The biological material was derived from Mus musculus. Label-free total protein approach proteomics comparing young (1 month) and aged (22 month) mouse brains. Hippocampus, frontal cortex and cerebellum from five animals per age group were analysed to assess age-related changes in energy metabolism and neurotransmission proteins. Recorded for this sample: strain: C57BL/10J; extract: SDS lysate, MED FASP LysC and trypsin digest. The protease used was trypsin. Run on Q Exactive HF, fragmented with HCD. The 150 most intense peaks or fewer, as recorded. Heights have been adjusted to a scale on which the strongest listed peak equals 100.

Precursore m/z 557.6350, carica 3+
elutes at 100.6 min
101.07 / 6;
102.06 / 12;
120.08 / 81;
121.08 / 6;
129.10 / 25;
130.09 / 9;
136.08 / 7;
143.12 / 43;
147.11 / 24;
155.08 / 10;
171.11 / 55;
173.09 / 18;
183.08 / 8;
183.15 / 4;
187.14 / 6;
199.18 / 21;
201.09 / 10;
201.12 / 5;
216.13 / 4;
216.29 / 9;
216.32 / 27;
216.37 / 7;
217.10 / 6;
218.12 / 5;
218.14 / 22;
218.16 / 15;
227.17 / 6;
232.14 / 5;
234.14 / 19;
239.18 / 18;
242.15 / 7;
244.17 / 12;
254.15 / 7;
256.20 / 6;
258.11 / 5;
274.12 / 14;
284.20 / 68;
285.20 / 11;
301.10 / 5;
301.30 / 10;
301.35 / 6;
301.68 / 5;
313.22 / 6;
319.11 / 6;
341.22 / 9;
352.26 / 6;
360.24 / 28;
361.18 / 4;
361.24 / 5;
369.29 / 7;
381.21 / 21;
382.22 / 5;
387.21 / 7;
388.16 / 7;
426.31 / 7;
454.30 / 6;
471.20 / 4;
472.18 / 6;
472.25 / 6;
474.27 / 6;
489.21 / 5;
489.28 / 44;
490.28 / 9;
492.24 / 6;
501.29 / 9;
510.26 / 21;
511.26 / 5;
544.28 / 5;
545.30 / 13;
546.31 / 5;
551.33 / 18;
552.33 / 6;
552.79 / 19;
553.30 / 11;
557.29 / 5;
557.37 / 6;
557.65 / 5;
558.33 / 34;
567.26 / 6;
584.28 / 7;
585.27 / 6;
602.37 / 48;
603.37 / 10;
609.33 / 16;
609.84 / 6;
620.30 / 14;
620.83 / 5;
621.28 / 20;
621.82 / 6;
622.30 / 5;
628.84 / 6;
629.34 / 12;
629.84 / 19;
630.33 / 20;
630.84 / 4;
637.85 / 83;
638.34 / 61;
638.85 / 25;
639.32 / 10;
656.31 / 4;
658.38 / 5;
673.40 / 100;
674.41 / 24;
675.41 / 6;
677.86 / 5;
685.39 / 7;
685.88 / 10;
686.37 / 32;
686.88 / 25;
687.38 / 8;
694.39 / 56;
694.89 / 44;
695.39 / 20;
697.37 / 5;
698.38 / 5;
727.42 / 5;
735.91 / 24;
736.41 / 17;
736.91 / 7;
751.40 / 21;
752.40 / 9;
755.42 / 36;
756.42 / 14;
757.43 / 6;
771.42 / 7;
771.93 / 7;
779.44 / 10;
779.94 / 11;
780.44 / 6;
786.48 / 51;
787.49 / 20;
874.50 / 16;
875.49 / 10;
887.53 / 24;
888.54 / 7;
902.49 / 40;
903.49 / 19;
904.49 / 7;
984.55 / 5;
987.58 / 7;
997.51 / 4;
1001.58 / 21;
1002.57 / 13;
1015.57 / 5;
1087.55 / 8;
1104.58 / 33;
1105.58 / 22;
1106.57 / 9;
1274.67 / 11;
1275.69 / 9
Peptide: EAVLRFGFLQEFSK
Est. probability: 99%
Other contenders: none in contention
Monoisotopic mass: 1669.8828 Da
Intensity explained: 28%
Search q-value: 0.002
Taxon: Mus musculus
Precursor neutral mass: 1669.883 Da
Annotated peaks: Imm-Q = 101.07, a1 = 102.06, Imm-F = 120.08, Imm-F M+1 = 121.08, y1-H2O = 129.10, y1-NH3 = 130.09, y1 = 147.11, a2 = 173.09, b2-H2O = 183.08, b2 = 201.09, y2-H2O = 216.13, y2 = 234.14, y3 = 381.21, y3 M+1 = 382.22, y4-H2O = 492.24, y4 = 510.26, y4 M+1 = 511.26, b5-H2O = 551.33, b5-H2O M+1 = 552.33, y5-H2O = 620.30, y10-H2O(2+) = 620.83, y5-NH3 = 621.28, y10(2+) = 629.84, y11-NH3(2+) = 677.86, y11(2+) = 686.37, y11(2+) M+1 = 686.88, y11(2+) M+2 = 687.38, y12(2+) = 735.91, y12(2+) M+1 = 736.41, y6 = 751.40, y6 M+1 = 752.40, b7-H2O = 755.42, b7-H2O M+1 = 756.42, y13(2+) = 771.42, y13(2+) M+1 = 771.93, b8-H2O = 902.49, b8-H2O M+1 = 903.49, b8-H2O M+2 = 904.49, b9-H2O = 1015.57
Likely interfering peptide: LGILGLCNTLAIEGRK (3+), giving b2 = 171.11, b3 = 284.20, y3 = 360.24, b5 = 454.30, y4 = 489.28, y5 = 602.37, y6 = 673.40, y7 = 786.48, y8 = 887.53, y10 = 1104.58